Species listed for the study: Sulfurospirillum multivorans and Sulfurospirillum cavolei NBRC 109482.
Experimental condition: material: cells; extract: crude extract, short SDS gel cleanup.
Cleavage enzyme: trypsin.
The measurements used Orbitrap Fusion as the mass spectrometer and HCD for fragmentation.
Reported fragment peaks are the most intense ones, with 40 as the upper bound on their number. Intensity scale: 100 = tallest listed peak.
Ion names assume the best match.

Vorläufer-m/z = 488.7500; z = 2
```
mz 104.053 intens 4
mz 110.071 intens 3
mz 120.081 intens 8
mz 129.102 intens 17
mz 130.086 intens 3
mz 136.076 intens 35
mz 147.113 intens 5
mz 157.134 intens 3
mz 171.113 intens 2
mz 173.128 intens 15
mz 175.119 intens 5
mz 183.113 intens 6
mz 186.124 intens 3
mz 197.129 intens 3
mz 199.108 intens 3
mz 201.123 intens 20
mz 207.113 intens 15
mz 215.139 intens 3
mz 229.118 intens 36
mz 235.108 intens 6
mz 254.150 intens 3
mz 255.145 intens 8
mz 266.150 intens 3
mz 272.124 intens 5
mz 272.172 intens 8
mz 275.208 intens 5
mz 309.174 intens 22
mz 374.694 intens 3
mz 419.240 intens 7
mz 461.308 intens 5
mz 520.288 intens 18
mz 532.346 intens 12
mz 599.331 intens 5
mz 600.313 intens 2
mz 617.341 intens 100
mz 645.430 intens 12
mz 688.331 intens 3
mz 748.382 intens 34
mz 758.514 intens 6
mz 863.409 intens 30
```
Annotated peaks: y5 617.341, b2 229.118, y6 748.382, y7 863.409, y5^2 309.174, a2 201.123, y4 520.288, y2 272.172, imm(F) 120.081, y2-NH3 255.145, y3 419.240, y5-H2O 599.331, y1 175.119, imm(M) 104.053, internal PT 199.108, y6^2 374.694, y5-NH3 600.313, internal PT-CO 171.113
Match: IDMPTFPR - 99%
Modifications: none
Formula: C44H69N11O12S
Bond coverage: 7 of 7
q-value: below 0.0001
Source protein: Uncharacterized protein (SMUL_0216, A0AA86DX23)
Residues: 119-126
Protein's organism: Sulfurospirillum multivorans
Precursor neutral mass: 975.485 Da
Residues whose order the peaks leave open: none
Probably co-isolated: YATVGDVIIASVKK, 3+, precursor 488.62. Ions: y1 147.113, b2 235.108, y2 275.208, y4 461.308, y5 532.346, y6 645.430, y7 758.514